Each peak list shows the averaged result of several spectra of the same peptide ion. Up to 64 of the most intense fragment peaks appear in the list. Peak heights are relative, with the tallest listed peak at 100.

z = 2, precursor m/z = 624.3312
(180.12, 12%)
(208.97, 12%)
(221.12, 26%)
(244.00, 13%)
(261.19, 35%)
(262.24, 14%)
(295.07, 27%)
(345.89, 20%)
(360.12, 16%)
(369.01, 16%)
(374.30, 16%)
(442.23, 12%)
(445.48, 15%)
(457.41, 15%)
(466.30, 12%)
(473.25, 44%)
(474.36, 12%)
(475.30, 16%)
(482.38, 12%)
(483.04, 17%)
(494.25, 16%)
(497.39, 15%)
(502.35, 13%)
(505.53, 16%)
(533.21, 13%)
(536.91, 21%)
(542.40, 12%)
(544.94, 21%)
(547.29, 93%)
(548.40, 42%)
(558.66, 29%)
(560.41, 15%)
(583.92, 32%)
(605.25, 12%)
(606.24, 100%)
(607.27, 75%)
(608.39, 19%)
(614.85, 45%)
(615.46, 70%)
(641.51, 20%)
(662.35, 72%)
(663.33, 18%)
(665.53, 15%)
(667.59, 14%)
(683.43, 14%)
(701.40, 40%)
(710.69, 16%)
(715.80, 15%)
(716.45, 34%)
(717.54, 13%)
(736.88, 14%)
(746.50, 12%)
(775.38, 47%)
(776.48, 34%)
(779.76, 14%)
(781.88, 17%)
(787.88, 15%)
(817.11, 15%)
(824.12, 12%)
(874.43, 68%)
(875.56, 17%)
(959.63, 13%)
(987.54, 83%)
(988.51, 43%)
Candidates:
1. LM[Oxidation]IVLDPSESK, confident
Mods: oxidation on M2
Molecular formula: C54H94N12O19S
Residues whose order the peaks leave open: L1-M2, P7-K11
Ions assigned:
* 261.19 = b2
* 374.30 = b3
* 473.25 = b4
* 474.36 = b4 13C
* 494.25 = y9^2
* 547.29 = y5
* 548.40 = y5 13C
* 615.46 = precursor-H2O^2
* 662.35 = y6
* 663.33 = y6 13C
* 683.43 = b6-H2O
* 701.40 = b6
* 775.38 = y7
* 874.43 = y8
* 875.56 = y8 13C
* 987.54 = y9
* 988.51 = y9 13C

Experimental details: Derived from Plasmodium falciparum. These are CID spectra. Low-resolution MS/MS; allow 0.5 m/z on fragment masses.